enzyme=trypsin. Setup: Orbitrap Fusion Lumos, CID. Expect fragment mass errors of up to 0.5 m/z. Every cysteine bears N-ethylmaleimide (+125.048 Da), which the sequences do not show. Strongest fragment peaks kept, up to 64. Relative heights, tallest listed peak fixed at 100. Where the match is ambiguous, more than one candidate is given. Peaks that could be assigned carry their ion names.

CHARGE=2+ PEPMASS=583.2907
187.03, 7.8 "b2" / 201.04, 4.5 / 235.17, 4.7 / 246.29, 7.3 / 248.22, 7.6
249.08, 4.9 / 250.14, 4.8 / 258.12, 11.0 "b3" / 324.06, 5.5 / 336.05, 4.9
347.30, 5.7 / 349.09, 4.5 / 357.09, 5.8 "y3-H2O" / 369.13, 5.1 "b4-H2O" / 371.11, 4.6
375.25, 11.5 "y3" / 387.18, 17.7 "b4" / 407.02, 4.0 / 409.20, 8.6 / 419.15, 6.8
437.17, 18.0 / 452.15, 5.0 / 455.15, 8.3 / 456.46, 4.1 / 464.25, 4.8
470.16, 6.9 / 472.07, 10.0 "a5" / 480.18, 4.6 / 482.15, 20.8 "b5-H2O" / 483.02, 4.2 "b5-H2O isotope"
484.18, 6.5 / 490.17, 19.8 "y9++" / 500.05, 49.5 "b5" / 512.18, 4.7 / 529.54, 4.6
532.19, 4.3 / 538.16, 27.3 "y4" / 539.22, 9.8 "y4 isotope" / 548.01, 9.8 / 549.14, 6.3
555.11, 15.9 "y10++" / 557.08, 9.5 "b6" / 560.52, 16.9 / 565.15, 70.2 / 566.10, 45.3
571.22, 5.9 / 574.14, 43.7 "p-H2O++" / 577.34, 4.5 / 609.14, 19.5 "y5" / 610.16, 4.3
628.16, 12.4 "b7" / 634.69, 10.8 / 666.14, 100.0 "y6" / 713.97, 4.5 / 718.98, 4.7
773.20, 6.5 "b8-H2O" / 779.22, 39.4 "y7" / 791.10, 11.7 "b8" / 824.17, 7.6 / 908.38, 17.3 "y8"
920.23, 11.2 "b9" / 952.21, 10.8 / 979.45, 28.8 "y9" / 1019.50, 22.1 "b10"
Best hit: GEAELGAYEVK (prob. 99%)
Formula: C51H80N12O19 | Monoisotopic mass: 1164.5663 Da | Explained intensity: 60% | Bonds covered: 10 of 10 | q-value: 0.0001 | Neutral mass: 1164.567 Da | Residues the ladder does not order: none